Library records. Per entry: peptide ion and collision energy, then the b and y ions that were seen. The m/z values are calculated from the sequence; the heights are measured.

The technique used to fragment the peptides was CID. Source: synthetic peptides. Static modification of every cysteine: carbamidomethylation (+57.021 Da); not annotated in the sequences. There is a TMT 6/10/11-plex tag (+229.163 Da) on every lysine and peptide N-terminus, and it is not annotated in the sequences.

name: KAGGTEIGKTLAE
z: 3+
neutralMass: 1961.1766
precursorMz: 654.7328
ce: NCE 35
Mz: [501.803,847.509,558.345,960.593,437.282,765.485,586.856,587.428,1002.598,358.247,816.008,386.758,790.487,872.550,908.069,294.218,329.736,395.747,595.845,688.385,715.487,772.508,873.556,1089.635,1115.682,1190.683,219.098,480.800,545.321,1304.726,1375.763]
rel: [9999,5000,4502,2750,2001,2001,1250,1250,1250,1000,1000,750,750,750,750,500,500,500,500,500,500,500,500,500,500,500,250,250,250,250,250]
ann: ["b6^2","y6","b7^2","y7","b5^2","b9^2","b8^2","b1","b6","b3^2","b10^2","b4^2","y5","b11^2","b12^2","b1^2","b2^2","y5^2","y9^2","y12^2","b3","b4","b5","y8","b7","y9","y2","y7^2","y8^2","y11","y12"]

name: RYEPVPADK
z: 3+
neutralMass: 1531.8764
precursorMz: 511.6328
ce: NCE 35
Mz: [659.393,437.753,579.311,339.692,330.200,491.303,376.276,874.498,388.219,562.340,486.279,855.514,492.782,678.377,521.798,275.171,379.734,193.639,758.461,386.271,428.260,775.430,246.155,549.335]
rel: [9999,8900,7099,6000,5800,4399,3999,3501,3300,3000,2199,1999,700,700,600,400,400,300,300,200,200,200,100,100]
ann: ["y4","b5^2","b8^2","b3^2","y4^2","y2","y1","b5","b4^2","y3","b6^2","y6","y7^2","b3","b7^2","b2^2","y5^2","b1^2","y5","b1","y6^2","b4","y2^2","b2"]

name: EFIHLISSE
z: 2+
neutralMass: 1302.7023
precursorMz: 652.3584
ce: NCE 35
Mz: [435.209,378.716,491.800,619.365,535.316,869.508,756.424,982.592,578.832,548.293,685.352,235.092,322.124,506.281,343.179,399.721,473.256,798.436,945.504]
rel: [9999,6601,6401,2900,2700,1800,1700,800,700,600,500,300,300,300,200,200,200,100,100]
ann: ["y4","b4^2","b6^2","b3","b7^2","b5","b4","b6","b8^2","y5","y6","y2","y3","b2","y6^2","y7^2","y8^2","y7","y8"]